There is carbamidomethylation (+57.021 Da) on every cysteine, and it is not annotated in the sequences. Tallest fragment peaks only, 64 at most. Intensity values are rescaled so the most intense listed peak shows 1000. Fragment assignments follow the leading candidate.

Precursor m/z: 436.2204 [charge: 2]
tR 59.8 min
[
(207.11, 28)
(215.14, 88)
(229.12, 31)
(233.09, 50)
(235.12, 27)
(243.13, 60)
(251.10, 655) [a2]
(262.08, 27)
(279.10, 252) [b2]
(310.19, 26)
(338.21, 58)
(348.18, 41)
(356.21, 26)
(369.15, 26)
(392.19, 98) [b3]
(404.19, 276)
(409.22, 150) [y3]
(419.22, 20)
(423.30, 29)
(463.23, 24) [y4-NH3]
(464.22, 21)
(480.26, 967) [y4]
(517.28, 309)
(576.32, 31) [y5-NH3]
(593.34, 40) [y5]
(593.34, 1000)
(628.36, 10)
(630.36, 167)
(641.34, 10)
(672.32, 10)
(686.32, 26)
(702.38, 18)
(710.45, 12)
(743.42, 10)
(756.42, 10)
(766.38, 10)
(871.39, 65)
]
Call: DYIAYAR - probable
PTMs: none; Formula: C40H58N10O12; Intensity explained: 47%; Bond coverage: 3 of 6; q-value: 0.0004; Precursor neutral mass: 870.426 Da; Residues the ladder does not order: D1-Y2, Y5-R7

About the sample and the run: This sample is of Xenopus laevis origin. Cleaved with trypsin. The spectra were recorded on TripleTOF 4600.